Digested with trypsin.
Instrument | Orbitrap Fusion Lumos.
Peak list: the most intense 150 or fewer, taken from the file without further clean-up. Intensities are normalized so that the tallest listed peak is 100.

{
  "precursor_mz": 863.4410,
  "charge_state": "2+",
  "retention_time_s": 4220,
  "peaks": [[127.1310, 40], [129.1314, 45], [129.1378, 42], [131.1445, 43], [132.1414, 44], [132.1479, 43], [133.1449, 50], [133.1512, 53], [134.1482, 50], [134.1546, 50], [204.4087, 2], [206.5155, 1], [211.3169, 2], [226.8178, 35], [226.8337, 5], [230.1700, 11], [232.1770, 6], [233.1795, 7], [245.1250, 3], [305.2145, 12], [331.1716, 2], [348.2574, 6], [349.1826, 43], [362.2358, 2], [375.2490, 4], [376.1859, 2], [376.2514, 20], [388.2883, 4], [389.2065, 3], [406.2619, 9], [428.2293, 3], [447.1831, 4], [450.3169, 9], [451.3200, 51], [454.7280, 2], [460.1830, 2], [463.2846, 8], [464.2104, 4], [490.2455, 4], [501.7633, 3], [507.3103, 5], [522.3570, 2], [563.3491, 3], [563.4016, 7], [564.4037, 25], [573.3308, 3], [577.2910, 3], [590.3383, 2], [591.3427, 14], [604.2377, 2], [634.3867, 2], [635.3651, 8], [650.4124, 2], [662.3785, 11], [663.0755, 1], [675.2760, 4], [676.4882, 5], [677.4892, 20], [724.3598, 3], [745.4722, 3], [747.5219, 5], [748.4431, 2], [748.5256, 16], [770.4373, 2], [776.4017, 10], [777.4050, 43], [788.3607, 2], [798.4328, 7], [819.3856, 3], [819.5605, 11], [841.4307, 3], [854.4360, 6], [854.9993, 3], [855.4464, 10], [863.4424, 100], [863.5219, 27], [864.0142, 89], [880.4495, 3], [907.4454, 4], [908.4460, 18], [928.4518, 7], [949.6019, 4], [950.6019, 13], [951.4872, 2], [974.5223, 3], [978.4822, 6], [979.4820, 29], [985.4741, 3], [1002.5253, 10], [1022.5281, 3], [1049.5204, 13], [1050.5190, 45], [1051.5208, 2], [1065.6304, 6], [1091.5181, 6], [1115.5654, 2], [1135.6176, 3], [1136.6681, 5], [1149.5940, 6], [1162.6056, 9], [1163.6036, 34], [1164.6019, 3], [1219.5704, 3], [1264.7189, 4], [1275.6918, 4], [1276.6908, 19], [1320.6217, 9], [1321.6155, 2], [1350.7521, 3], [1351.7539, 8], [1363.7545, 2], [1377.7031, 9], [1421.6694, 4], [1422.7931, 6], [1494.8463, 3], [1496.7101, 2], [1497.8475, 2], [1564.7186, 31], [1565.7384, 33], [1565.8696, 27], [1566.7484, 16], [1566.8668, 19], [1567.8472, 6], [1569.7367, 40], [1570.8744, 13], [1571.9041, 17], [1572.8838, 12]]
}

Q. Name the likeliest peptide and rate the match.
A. [TMTpro]-TTQYGFFIDSSR
Est. probability: 0.99

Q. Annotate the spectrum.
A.
precursor²⁺ 863.4424
reporter ion 133.1512
reporter ion 133.1449
reporter ion 134.1482
reporter ion 134.1546
reporter ion 129.1314
reporter ion 132.1414
reporter ion 131.1445
reporter ion 132.1479
y3 349.1826
reporter ion 129.1378
reporter ion 127.1310
intact tag 305.2145
b6 1002.5253
b5 855.4464
b9 1377.7031
y11 1320.6217
b1 406.2619
b3 635.3651
y8 928.4518
b4 798.4328
precursor-H2O²⁺ 854.4360
b7 1149.5940
y9 1091.5181
b2 507.3103
y4 464.2104
y4-NH3 447.1831
y10 1219.5704
y6 724.3598
a6 974.5223
y5 577.2910
y2-NH3 245.1250
y11 iso1 1321.6155
a4 770.4373
y3-H2O 331.1716
Probable co-eluting peptide: [TMTpro]-ASQADMAALIK[TMTpro], charge 2, m/z 864.00; its peaks: y1 451.3200, b2 463.2846, y2 564.4037, b3 591.3427, b4 662.3785, y3 677.4892, y4 748.5256, b5 777.4050, y5 819.5605, b6 908.4460, y6 950.6019, b7 979.4820, b8 1050.5190, y7 1065.6304, y8 1136.6681, b9 1163.6036, y9 1264.7189, b10 1276.6908, y10 1351.7539